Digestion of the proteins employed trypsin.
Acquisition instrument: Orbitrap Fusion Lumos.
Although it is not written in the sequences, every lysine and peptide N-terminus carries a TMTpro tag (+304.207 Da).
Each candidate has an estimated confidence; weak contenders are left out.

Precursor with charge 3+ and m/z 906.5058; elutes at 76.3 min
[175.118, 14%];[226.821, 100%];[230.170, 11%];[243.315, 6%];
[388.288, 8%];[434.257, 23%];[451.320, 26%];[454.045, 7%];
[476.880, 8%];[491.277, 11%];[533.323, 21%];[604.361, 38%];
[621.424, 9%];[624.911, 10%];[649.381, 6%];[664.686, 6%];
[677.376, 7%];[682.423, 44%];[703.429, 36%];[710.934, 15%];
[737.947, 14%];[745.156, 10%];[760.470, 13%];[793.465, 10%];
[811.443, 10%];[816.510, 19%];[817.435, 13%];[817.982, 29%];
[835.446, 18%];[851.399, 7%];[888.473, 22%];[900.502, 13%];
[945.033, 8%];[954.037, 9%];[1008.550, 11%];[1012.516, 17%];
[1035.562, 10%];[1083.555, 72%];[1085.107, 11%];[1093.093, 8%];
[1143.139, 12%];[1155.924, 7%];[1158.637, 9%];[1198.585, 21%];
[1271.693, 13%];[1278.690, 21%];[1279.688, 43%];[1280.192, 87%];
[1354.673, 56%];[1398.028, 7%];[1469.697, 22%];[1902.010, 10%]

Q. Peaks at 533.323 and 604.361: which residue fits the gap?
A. A residue mass of 71.037, that of alanine (A), matches the observed gap of 71.038.

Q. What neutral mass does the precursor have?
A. First m/z − 1.00728, then × 3: 2716.496 Da.

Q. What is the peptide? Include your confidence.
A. EVAVIKDGVDAGGSYVFVQR
Estimated probability: 99%

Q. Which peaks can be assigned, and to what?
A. y1 (175.118), b1 (434.257), b2 (533.323), b3 (604.361), b6++ (624.911), b7++ (682.423), b4 (703.429), b8++ (710.934), b9++ (760.470), y6 (811.443), b5 (816.510), b10++ (817.982), parent-H2O+++ (900.502), b14-H2O++ (945.033), b14++ (954.037), y9 (1012.516), b15++ (1035.562), y10 (1083.555), b16++ (1085.107), y18++ (1093.093), b17++ (1158.637), y11 (1198.585), y13 (1354.673), y14 (1469.697), y15 (1902.010)

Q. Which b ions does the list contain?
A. b1, b2, b3, b4, b5, b6, b7, b8, b9, b10, b14, b15, b16 and b17.